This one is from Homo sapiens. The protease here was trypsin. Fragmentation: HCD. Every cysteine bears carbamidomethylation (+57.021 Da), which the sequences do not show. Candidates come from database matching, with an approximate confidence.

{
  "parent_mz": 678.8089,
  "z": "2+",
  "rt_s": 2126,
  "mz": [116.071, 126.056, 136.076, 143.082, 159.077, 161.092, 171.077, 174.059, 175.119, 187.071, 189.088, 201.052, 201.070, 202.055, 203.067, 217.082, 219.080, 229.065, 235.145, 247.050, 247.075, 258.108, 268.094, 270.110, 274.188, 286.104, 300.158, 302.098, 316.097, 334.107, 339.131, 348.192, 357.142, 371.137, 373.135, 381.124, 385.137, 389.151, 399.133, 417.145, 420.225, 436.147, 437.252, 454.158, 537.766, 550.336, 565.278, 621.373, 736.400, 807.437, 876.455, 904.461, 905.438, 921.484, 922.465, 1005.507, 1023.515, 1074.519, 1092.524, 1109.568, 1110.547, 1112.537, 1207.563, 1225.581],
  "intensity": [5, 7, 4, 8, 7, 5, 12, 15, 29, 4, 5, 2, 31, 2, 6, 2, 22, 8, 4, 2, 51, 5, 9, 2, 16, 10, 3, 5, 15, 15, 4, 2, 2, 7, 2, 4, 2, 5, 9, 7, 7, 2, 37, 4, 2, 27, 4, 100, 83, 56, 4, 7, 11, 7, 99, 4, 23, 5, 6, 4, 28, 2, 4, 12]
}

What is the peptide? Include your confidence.
MDSTN(deam)ADALYVR (confidence 99%)

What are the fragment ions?
136.08: Imm-Y, 159.08: internal-N(deam)A-CO, 161.09: internal-ST-CO, 171.08: internal-ST-H2O, 175.12: y1+, 187.07: internal-N(deam)A, 189.09: internal-ST, 203.07: internal-DS, 217.08: internal-TN(deam), 219.08: a2+, 229.07: b2-H2O+, 247.08: b2+, 258.11: internal-ADA, 274.19: y2+, 300.16: internal-DAL, 302.10: internal-N(deam)AD, 316.10: b3-H2O+, 334.11: b3+, 348.19: internal-ALY, 373.14: internal-N(deam)ADA, 417.15: b4-H2O+, 420.23: y3-NH3+, 437.25: y3+, 550.34: y4+, 621.37: y5+, 736.40: y6+, 807.44: y7+, 904.46: y8-H2O+, 905.44: y8-NH3+, 922.47: y8+, 1005.51: y9-H2O+, 1023.52: y9+, 1092.52: y10-H2O+, 1110.55: y10+, 1207.56: y11-H2O+, 1225.58: y11+

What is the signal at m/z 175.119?
At m/z 175.119: y1+, corresponding to the last residue (R), charge 1+.

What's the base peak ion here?
The peak at m/z 621.373 comes from y5+, that is, the last 5 residues (ALYVR), charge 1+.

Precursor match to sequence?
Referenced to the computed m/z of 678.8086, the error is +0.4 ppm.

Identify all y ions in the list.
y1, y2, y3, y4, y5, y6, y7, y8, y9, y10 and y11.